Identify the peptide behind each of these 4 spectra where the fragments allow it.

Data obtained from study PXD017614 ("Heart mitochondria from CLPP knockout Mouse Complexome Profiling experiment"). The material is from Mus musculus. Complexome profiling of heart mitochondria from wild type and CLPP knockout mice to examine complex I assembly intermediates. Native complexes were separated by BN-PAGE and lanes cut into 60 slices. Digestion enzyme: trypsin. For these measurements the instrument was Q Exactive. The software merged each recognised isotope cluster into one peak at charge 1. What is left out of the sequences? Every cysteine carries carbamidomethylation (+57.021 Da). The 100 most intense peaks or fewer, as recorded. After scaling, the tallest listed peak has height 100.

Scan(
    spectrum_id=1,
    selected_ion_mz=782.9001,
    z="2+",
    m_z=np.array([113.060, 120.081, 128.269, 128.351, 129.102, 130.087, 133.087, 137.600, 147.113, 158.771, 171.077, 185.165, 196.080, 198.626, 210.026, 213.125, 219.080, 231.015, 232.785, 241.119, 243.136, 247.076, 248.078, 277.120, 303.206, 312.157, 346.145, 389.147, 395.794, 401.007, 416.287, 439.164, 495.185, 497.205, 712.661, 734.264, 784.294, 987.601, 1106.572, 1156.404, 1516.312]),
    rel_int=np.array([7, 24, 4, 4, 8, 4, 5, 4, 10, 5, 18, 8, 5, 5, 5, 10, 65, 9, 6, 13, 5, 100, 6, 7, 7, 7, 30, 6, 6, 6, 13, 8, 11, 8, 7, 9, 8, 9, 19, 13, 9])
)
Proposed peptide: DMVIEAVFEDLGVK
Estimated confidence: high
Explained intensity: 58% | Bond coverage: 6 of 13 | Protein: Trifunctional enzyme subunit alpha, mitochondrial (Hadha, Q8BMS1) | Precursor neutral mass: 1563.786 Da
Assignments:
120.081: imm(F)
129.102: y1-H2O
130.087: y1-NH3
147.113: y1
219.080: a2
243.136: int(IE)
247.076: b2
248.078: b2 13C
277.120: int(FE)
303.206: y3
346.145: b3
416.287: y4
1106.572: y10

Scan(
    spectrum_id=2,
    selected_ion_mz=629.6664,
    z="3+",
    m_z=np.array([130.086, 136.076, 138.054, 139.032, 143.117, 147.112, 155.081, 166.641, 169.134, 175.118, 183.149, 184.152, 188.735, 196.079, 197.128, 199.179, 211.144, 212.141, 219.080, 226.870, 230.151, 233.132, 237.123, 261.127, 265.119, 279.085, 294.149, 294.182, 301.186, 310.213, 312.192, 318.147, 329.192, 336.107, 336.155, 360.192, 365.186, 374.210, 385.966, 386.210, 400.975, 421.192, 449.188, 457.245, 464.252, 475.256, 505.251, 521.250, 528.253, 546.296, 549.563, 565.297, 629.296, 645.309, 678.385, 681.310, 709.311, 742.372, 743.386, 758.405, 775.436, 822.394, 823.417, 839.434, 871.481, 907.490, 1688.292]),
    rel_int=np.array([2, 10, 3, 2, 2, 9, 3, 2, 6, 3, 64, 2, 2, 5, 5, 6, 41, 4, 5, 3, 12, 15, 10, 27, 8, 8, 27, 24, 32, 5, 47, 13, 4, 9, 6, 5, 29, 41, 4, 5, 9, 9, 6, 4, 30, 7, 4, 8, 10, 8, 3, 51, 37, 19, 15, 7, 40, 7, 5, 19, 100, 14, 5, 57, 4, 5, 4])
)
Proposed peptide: MLLM[Dioxidation]MGLLLPLTYAM[Oxidation]K
Estimated confidence: moderate
Other contenders: M[Dioxidation]LLMMGLLLPLTYAM[Oxidation]K (very low)
Localization is not certain.
Protein: Cytochrome c1, heme protein, mitochondrial (Cyc1, Q9D0M3) | Precursor neutral mass: 1885.977 Da
Assignments (first sequence):
130.086: y1-NH3
136.076: imm(Y)
147.112: y1
230.151: y2-CH4SO
294.149: y2
294.182: int(PLT-H2O)
301.186: y3-CH4SO
312.192: int(PLT)
318.147: int(TYA-H2O)
336.155: int(TYA)
365.186: y3
464.252: y4-CH4SO
475.256: int(PLTY)
521.250: b4
528.253: y4
546.296: int(PLTYA)
565.297: y5-CH4SO
678.385: y6-CH4SO
709.311: b6
775.436: y7-CH4SO
822.394: b7
839.434: y7

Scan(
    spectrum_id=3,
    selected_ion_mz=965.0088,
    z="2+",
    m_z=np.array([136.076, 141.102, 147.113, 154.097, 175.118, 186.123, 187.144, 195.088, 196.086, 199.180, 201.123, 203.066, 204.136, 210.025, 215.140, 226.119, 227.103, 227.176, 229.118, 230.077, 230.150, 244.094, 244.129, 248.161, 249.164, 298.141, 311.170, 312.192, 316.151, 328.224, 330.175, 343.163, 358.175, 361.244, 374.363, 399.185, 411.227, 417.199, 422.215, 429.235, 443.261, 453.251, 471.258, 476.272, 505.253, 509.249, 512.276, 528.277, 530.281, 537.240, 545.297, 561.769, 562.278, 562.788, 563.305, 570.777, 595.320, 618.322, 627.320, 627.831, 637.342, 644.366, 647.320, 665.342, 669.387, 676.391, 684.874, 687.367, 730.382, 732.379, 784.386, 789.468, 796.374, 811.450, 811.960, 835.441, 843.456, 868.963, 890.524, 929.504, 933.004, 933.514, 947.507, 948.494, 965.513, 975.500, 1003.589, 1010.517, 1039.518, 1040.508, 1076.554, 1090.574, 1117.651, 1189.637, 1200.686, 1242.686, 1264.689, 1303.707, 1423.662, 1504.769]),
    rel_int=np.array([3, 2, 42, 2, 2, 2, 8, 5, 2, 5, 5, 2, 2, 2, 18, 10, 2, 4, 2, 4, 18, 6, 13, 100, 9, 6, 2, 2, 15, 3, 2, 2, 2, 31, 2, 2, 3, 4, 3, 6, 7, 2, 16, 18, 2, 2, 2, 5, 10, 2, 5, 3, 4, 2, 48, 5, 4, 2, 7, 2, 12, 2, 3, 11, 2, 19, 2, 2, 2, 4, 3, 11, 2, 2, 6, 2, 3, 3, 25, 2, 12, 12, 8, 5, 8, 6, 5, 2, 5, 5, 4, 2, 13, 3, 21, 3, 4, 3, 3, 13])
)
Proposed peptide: KN[Deamidated]GGLGHM[Oxidation]NITLLSDITK
Estimated confidence: very high
Explained intensity: 78% | Bond coverage: 14 of 17 | Protein: Thioredoxin-dependent peroxide reductase, mitochondrial (Prdx3, P20108) | Precursor neutral mass: 1928.003 Da
Assignments:
147.113: y1
187.144: int(IT-CO)
195.088: int(GH)
199.180: int(LL-CO)
201.123: int(LS)
203.066: int(SD)
215.140: int(IT)
226.119: b2-H2O
227.103: b2-NH3
227.176: int(LL)
229.118: int(DI)
230.077: int(N[Deamidated]GG)
230.150: y2-H2O
244.129: b2
248.161: y2
249.164: y2 13C
298.141: int(LSD-H2O)
316.151: int(LSD)
328.224: int(ITL)
343.163: int(N[Deamidated]GGL)
358.175: b4
361.244: y3
417.199: int(SDIT)
429.235: int(LLSD)
443.261: a5
453.251: b5-H2O
471.258: b5
476.272: y4
528.277: b6
545.297: y5-H2O
561.769: b11-H2O++
563.305: y5
570.777: b11++
618.322: b12-H2O++
627.320: b12++
637.342: a7
647.320: b7-H2O
665.342: b7
676.391: y6
789.468: y7
811.450: y16-CH4SO++
843.456: y16++
890.524: y8
975.500: b10-CH4SO
1039.518: b10
1076.554: b11-CH4SO
1117.651: y10
1189.637: b12-CH4SO
1200.686: y11-CH4SO
1264.689: y11
1504.769: b15-CH4SO

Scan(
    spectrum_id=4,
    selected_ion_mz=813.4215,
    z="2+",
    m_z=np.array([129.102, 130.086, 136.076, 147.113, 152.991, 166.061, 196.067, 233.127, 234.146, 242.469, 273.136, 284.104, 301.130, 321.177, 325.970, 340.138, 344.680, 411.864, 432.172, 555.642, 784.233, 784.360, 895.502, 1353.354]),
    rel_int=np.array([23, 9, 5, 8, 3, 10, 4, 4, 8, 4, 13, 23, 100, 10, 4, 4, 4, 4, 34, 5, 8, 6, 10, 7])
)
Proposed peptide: YHMATKPYTIVSSK
Estimated confidence: high
Explained intensity: 68% | Bond coverage: 5 of 13 | Protein: NADH dehydrogenase [ubiquinone] 1 beta subcomplex subunit 6 (Ndufb6, Q3UIU2) | Precursor neutral mass: 1624.828 Da
Assignments:
129.102: y1-H2O
130.086: y1-NH3
136.076: imm(Y)
147.113: y1
234.146: y2
273.136: a2
301.130: b2
321.177: y3
432.172: b3